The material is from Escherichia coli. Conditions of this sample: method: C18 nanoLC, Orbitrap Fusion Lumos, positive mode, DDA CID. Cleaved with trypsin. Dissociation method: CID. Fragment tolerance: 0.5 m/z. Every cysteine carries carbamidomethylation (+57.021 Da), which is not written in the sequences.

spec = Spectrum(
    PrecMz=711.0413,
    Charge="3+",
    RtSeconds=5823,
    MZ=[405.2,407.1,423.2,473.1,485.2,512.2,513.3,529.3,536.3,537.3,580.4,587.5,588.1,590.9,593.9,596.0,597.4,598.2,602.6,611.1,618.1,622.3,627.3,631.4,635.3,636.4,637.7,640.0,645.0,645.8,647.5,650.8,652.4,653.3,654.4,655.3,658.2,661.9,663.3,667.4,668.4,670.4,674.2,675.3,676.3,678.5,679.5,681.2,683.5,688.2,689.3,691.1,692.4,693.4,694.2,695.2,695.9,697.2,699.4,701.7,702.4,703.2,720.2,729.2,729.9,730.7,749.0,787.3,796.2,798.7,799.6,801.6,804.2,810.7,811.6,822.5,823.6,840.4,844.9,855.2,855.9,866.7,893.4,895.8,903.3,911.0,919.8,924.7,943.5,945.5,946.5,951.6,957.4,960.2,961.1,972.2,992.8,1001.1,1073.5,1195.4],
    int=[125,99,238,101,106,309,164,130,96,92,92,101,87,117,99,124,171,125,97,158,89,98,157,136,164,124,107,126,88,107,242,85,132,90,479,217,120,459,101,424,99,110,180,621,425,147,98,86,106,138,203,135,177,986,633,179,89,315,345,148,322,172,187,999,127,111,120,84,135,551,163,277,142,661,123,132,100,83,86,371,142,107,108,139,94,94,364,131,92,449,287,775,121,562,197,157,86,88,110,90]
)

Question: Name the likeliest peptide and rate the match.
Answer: VIADIYPGQTQFYVIEFK (confidence 99%)

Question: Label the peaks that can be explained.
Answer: y3-H2O (405.2); y3 (423.2); b5 (512.2); y4 (536.3); b11++ (593.9); y5 (635.3); b12++ (667.4); b6 (675.3); y12++ (729.2); b13++ (749.0); b14++ (798.7); y13++ (810.7); b15++ (855.2); b16++ (919.8); y15++ (924.7); y7 (945.5); y7 isotope (946.5); b9 (957.4); y16++ (960.2); y8 (1073.5)

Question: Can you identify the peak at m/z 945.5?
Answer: The signal at m/z 945.5 is annotated y7: the last 7 residues (FYVIEFK), charge 1+.

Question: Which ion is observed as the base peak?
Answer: At m/z 729.2 the ion is y12++, which denotes the last 12 residues (PGQTQFYVIEFK), charge 2+.

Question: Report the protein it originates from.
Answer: N(4)-acetylcytidine amidohydrolase (yqfB, P67604), residues 84 to 101.

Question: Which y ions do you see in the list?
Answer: y3, y4, y5, y7, y8, y12, y13, y15 and y16.